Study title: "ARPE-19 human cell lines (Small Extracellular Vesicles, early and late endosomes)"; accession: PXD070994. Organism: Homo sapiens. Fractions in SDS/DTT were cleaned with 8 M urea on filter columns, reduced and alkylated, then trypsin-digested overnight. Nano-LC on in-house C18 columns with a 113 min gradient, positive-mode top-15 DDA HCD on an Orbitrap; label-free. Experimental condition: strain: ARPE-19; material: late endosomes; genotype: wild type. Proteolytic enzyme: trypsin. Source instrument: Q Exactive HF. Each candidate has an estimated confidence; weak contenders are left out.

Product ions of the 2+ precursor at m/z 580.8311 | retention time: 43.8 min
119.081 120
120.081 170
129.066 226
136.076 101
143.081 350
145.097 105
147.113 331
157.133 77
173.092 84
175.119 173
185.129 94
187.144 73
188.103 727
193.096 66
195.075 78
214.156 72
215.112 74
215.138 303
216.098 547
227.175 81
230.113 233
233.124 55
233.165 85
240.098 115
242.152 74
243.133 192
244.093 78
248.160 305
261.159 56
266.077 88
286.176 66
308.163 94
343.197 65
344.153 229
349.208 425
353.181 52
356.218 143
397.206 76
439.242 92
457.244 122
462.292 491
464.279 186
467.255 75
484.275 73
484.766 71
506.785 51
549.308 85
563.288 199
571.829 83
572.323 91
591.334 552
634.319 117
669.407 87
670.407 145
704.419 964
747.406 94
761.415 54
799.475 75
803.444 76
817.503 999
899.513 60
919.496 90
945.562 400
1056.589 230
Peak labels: 147.11 [y1], 248.16 [y2], 349.21 [y3], 462.29 [y4], 591.33 [y5], 704.42 [y6], 817.50 [y7], 945.56 [y8], 216.10 [b2], 344.15 [b3], 457.24 [b4], 464.28 [y8-H2O++], 188.10 [a2], 571.83 [prec-H2O++], 187.14 [int. LT-CO], 214.16 [int. QL-CO], 215.14 [int. LT], 227.18 [int. LL], 230.11 [int. TQ], 242.15 [int. QL], 243.13 [int. LE], 343.20 [int. TQL], 356.22 [int. LLE], 484.28 [int. QLLE]
Suggested sequence: NTQLLELTTK (very high)
PTMs: none
Elemental formula: C50H89N13O18
Calculated monoisotopic mass: 1159.6449 Da
Share of listed intensity explained: 65%
Protein match: Phospholipid-transporting ATPase IH (ATP11A, P98196)
Precursor neutral mass: 1159.648 Da
Stretches of unproven order: N1-T2